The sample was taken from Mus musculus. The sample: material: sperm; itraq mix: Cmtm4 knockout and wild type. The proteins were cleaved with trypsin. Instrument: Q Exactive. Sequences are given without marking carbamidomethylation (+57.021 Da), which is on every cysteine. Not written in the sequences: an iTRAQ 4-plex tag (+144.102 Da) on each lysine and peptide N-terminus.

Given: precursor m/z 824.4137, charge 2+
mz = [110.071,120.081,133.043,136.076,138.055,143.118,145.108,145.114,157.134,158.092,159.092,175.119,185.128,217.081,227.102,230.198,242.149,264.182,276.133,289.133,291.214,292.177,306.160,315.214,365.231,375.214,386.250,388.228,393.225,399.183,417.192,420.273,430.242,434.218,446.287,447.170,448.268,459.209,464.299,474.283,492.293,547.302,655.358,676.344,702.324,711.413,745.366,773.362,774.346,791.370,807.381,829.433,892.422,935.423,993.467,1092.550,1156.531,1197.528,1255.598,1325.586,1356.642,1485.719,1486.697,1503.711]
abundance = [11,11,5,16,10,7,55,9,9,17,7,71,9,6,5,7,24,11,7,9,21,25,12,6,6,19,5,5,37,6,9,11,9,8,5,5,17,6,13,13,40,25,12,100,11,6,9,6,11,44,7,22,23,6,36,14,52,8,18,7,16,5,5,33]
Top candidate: FTVYTTN[+0.9840]ELQMR, 99%
Mass error: +2.0 ppm | Intensity explained: 71% | Backbone bonds with an ion: 11 of 11 | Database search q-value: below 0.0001 | Source protein: Sperm acrosome membrane-associated protein 1 (Spaca1, Q9DA48) | Species: Mus musculus | Observed mass: 1646.813 Da | Residues the ladder does not order: none
Fragment ions:
- 120.081: F immonium
- 136.076: Y immonium
- 145.108: cleaved tag
- 158.092: y1-NH3
- 175.119: y1
- 217.081: internal-TN[+0.9840]
- 242.149: internal-LQ
- 264.182: a1
- 289.133: y2-NH3
- 292.177: b1
- 306.160: y2
- 365.231: a2
- 375.214: b2-H2O
- 393.225: b2
- 417.192: y3-NH3
- 434.218: y3
- 447.170: internal-TTN[+0.9840]E
- 459.209: internal-TN[+0.9840]EL
- 464.299: a3
- 474.283: b3-H2O
- 492.293: b3
- 547.302: y4
- 655.358: b4
- 676.344: y5
- 773.362: y6-H2O
- 774.346: y6-NH3
- 791.370: y6
- 892.422: y7
- 993.467: y8
- 1156.531: y9
- 1255.598: y10
- 1356.642: y11